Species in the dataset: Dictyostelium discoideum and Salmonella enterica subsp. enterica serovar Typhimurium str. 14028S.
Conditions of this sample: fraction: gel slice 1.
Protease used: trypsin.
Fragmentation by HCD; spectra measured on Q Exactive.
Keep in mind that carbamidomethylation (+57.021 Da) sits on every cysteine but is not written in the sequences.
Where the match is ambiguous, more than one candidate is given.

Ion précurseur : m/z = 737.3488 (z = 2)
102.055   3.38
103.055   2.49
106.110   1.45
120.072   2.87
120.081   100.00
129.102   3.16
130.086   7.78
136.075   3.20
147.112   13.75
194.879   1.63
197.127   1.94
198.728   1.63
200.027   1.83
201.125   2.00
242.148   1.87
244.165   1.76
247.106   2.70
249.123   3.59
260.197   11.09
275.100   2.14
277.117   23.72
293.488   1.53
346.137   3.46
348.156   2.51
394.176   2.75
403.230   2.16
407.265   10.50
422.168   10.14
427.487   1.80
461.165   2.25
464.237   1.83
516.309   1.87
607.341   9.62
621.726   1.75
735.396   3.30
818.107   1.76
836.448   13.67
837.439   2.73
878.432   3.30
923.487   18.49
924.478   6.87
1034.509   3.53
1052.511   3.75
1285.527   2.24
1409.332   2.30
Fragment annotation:
| m/z | ion |
|---|---|
| 147.112 | y1 |
| 260.197 | y2 |
| 407.265 | y3 |
| 607.341 | y5 |
| 735.396 | y6 |
| 836.448 | y7 |
| 923.487 | y8 |
| 1052.511 | y9 |
| 275.100 | b2 |
| 422.168 | b3 |
| 129.102 | y1-H2O |
| 130.086 | y1-NH3 |
| 1034.509 | y9-H2O |
| 247.106 | a2 |
| 394.176 | a3 |
| 249.123 | int. FE-CO |
| 277.117 | int. FE |
| 348.156 | int. AEF |
| 102.055 | immonium E |
| 120.081 | immonium F |
| 136.075 | immonium Y |
Call: [Gln->pyro-Glu]-QYFESTQAEFLK (confidence 99%)
Modified residues: cyclisation to pyroglutamate on the N-terminus
Formula: C69H96N14O22
Calculated monoisotopic mass: 1472.6824 Da
Matched intensity: 82%
Bond coverage: 9 of 11
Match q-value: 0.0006
Protein match: Eukaryotic translation initiation factor 3 subunit A (eif3A, Q86B20)
Location: 655-666
Taxon: Dictyostelium discoideum
Observed mass: 1472.683 Da